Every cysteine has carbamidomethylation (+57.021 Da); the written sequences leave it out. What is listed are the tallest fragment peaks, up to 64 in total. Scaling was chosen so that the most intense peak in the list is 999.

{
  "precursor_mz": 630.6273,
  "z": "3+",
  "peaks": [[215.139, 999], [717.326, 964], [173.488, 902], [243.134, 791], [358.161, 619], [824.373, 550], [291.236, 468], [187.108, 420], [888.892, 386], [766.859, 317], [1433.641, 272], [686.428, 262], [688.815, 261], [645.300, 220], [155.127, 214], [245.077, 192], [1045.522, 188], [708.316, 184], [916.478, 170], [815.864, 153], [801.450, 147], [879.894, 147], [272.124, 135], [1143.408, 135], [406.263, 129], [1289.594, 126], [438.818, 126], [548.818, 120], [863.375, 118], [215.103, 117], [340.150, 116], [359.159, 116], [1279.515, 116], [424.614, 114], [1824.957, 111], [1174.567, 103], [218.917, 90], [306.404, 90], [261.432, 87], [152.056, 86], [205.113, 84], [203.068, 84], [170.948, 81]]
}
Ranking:
#1 IEDVGSDEEDDSGK[+8.0142]DK[+8.0142]K[+8.0142] [very high, 99%]
Chemical formula: C56[13C]18H120N14[15N]6O36 | Calculated mass: 1888.8600 Da | Error: +0.0 ppm | Cleavages seen: 14 of 16
Explained peaks:
155.127: y1
187.108: internal-DV-CO
203.068: internal-SD
215.103: internal-DV
215.139: a2
243.134: b2
245.077: internal-ED
272.124: internal-DVG
291.236: y2
340.150: b3-H2O
358.161: b3
359.159: internal-DVGS
406.263: y3
645.300: y11(2+)
686.428: y6
688.815: y12(2+)
708.316: y13-H2O(2+)
717.326: y13(2+)
766.859: y14(2+)
801.450: y7
815.864: y15-NH3(2+)
824.373: y15(2+)
879.894: y16-H2O(2+)
888.892: y16(2+)
916.478: y8
1045.522: y9
1174.567: y10
1289.594: y11
1433.641: y13

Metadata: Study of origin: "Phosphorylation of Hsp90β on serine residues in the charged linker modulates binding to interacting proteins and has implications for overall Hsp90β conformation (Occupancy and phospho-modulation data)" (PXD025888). Organism(s): Homo sapiens. Mass spectrometer used: Orbitrap Fusion.